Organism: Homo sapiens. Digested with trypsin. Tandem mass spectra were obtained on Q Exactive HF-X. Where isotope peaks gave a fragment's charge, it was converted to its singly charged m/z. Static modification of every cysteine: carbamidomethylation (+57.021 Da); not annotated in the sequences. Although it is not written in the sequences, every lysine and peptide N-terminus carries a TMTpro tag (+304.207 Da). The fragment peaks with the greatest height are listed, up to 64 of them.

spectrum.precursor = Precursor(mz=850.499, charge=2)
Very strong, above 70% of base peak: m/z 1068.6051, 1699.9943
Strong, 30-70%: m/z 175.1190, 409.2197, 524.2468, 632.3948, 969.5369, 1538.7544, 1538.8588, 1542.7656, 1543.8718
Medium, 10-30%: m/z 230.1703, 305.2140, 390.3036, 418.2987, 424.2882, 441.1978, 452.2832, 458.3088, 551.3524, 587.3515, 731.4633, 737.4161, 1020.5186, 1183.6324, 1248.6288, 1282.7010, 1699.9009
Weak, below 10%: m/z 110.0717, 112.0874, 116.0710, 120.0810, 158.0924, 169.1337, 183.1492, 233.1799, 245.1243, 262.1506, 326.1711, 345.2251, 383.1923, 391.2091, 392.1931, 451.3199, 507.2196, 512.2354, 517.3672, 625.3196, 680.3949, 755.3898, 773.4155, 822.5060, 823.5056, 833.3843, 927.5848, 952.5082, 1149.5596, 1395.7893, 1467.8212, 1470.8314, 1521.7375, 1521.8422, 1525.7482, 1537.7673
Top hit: IVDVPVGEELLGR
Reliability: near certain, 99%
Mods: only the fixed ones; Elemental formula: C70[13C]7H131N17[15N]2O23; Intensity explained: 47%; Bond coverage: 9 of 12; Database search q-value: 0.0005; Protein match: ATP synthase F(1) complex subunit alpha, mitochondrial (ATP5F1A, P25705); Residues: 137-149; Residues the ladder does not order: P5-V6, G7-E8, L11-G12
Interpreted peaks: immonium R-NH3 112.0874; y1-NH3 158.0924; y1 175.1190; cleaved tag 305.2140; y3 345.2251; int. PVGE 383.1923; a1 390.3036; b1 418.2987; y4 458.3088; int. PVGEE 512.2354; b2 517.3672; y5 587.3515; int. PVGEEL 625.3196; b3 632.3948; b4 731.4633; y7 773.4155; b6 927.5848; y9-NH3 952.5082; y9 969.5369; y10 1068.6051; y11 1183.6324; y12 1282.7010; p 1699.9943